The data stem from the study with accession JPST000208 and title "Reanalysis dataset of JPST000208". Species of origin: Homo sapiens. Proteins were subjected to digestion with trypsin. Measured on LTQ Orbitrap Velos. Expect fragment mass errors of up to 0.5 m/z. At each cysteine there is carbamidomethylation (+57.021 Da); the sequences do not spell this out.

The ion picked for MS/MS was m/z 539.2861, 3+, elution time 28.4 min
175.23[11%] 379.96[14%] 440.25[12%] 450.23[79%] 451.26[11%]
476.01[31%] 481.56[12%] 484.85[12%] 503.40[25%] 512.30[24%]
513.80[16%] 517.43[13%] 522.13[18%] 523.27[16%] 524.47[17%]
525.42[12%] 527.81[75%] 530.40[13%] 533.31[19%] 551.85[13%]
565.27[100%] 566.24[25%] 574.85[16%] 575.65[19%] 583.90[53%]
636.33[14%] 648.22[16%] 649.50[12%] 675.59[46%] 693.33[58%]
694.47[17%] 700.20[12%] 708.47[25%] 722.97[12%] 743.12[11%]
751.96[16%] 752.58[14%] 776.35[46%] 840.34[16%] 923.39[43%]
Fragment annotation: 565.27 y4; 450.23 y3; 693.33 y5; 583.90 b9^2; 776.35 b6; 923.39 b7; 708.47 y10^2; 566.24 y4+i; 533.31 precursor-H2O^3; 694.47 y5+i; 840.34 y6; 751.96 y11^2; 648.22 b5; 574.85 b9-H2O^2; 517.43 b8-H2O^2; 484.85 y7^2; 451.26 y3+i
Best hit: LSRYQQFKDFQR (high, 99%)
Modifications: none
Elemental formula: C73H110N22O20
Error: +6.1 ppm